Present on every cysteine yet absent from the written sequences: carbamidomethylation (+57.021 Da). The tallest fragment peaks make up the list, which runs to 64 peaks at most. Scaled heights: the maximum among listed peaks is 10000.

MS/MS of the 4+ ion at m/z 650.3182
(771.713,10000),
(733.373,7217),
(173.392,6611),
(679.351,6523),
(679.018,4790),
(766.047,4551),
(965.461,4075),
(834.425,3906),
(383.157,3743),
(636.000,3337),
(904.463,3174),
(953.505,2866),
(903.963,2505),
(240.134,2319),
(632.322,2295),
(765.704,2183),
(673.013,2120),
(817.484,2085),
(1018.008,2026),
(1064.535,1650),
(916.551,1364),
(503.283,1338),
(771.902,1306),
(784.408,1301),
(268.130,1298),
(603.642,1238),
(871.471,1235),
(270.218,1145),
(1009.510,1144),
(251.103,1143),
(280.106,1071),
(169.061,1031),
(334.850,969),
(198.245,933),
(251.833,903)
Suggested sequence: EGVDYEVDEEKKIVMTTEDGIAK (confidence 0.90)
Monoisotopic mass: 2597.2418 Da
Mass error: +0.7 ppm
Matched intensity: 66%
Bond coverage: 10 of 22
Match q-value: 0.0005
From protein: Protein translocase subunit SecA (secA, A0A0D8FVV7)
Residues: 247-269
Order taken from the database: E1-V3, D4-Y5, D8-I13, D19-K23
Fragment ions: b2-H2O 169.061 | b3-H2O 268.130 | b4-H2O 383.157 | y5 503.283 | y6 632.322 | y17^3 636.000 | y18^3 679.018 | y18^3 isotope 679.351 | y7 733.373 | y20^3 771.713 | y8 834.425 | y16^2 903.963 | y16^2 isotope 904.463 | y17^2 953.505 | y9 965.461 | y18-NH3^2 1009.510 | y18^2 1018.008 | y10 1064.535

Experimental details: This sample is of Ferrimicrobium acidiphilum DSM 19497 origin. Digestion enzyme: trypsin. Tandem mass spectra were obtained on Orbitrap Fusion by means of HCD fragmentation.